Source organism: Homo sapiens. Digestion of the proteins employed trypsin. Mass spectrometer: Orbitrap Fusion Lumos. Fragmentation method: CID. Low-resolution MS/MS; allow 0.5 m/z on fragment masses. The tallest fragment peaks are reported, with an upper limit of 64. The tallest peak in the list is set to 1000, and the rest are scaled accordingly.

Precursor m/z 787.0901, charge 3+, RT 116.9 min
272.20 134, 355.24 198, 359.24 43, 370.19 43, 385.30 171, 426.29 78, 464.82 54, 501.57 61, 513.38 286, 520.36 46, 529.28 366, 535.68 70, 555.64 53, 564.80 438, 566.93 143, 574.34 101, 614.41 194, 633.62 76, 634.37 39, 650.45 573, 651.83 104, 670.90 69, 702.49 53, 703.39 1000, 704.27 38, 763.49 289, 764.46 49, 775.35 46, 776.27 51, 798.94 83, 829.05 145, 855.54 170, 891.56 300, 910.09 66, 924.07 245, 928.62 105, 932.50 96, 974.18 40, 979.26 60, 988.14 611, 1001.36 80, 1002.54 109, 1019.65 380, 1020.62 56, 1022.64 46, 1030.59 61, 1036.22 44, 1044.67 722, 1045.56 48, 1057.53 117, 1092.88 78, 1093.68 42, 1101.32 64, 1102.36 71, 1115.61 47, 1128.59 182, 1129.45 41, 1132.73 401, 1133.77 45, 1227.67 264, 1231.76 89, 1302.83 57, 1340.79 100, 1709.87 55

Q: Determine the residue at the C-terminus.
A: R, that is, arginine.

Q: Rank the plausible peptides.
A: (+229.16)-ESGAEPQEAVLQQLHQLPR
How sure: 0.99

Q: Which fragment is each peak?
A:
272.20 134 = y2+, 355.24 198 = ?, 359.24 43 = b1+, 370.19 43 = ?, 385.30 171 = y3+, 426.29 78 = ?, 464.82 54 = b7++, 501.57 61 = ?, 513.38 286 = y4+, 520.36 46 = ?, 529.28 366 = b8++, 535.68 70 = ?, 555.64 53 = ?, 564.80 438 = b9++, 566.93 143 = y9++, 574.34 101 = b4+, 614.41 194 = b10++, 633.62 76 = ?, 634.37 39 = ?, 650.45 573 = y5+, 651.83 104 = y11++, 670.90 69 = b11++, 702.49 53 = ?, 703.39 1000 = b5+, 704.27 38 = b5+ M+1, 763.49 289 = y6+, 764.46 49 = y6+ M+1, 775.35 46 = ?, 776.27 51 = ?, 798.94 83 = b13++, 829.05 145 = y14++, 855.54 170 = b14++, 891.56 300 = y7+, 910.09 66 = ?, 924.07 245 = b15++, 928.62 105 = b7+, 932.50 96 = ?, 974.18 40 = ?, 979.26 60 = ?, 988.14 611 = b16++, 1001.36 80 = y18++, 1002.54 109 = y8-NH3+, 1019.65 380 = y8+, 1020.62 56 = y8+ M+1, 1022.64 46 = ?, 1030.59 61 = ?, 1036.22 44 = ?, 1044.67 722 = b17++, 1045.56 48 = ?, 1057.53 117 = b8+, 1092.88 78 = ?, 1093.68 42 = ?, 1101.32 64 = ?, 1102.36 71 = ?, 1115.61 47 = ?, 1128.59 182 = b9+, 1129.45 41 = b9+ M+1, 1132.73 401 = y9+, 1133.77 45 = y9+ M+1, 1227.67 264 = b10+, 1231.76 89 = y10+, 1302.83 57 = y11+, 1340.79 100 = b11+, 1709.87 55 = b14+

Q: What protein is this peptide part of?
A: Leucine-rich repeat-containing protein 45 (LRRC45, Q96CN5), residues 14 to 32.

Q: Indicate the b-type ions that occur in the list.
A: b1, b4, b5, b7, b8, b9, b10, b11, b13, b14, b15, b16 and b17.